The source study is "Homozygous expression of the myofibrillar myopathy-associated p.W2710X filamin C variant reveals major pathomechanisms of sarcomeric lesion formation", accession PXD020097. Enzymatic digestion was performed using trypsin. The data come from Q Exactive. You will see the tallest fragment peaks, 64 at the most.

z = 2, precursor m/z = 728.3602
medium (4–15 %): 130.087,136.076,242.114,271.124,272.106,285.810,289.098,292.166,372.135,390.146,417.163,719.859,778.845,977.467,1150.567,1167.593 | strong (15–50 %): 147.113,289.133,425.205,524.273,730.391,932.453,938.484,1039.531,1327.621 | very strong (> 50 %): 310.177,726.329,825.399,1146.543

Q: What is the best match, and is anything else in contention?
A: KC[Carbamidomethyl]QTLVSDVDYK
Estimated probability: 99%

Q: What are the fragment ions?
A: 310.177 y2 | 726.329 y6 | 1146.543 b10 | 825.399 y7 | 1327.621 y11 | 1039.531 y9 | 147.113 y1 | 524.273 y4 | 425.205 y3 | 932.453 b8 | 730.391 b6 | 289.133 b2 | 938.484 y8 | 289.098 internal C[Carbamidomethyl]Q | 136.076 immonium Y | 417.163 internal SDVD | 1167.593 y10 | 272.106 b2-NH3 | 1150.567 y10-NH3 | 130.087 y1-NH3 | 372.135 internal C[Carbamidomethyl]QT-H2O | 390.146 internal C[Carbamidomethyl]QT | 292.166 y2-H2O | 271.124 b2-H2O

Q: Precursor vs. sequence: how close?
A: The error is -1.2 ppm relative to the theoretical m/z of 728.3610.

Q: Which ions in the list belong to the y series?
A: y1, y2, y3, y4, y6, y7, y8, y9, y10 and y11.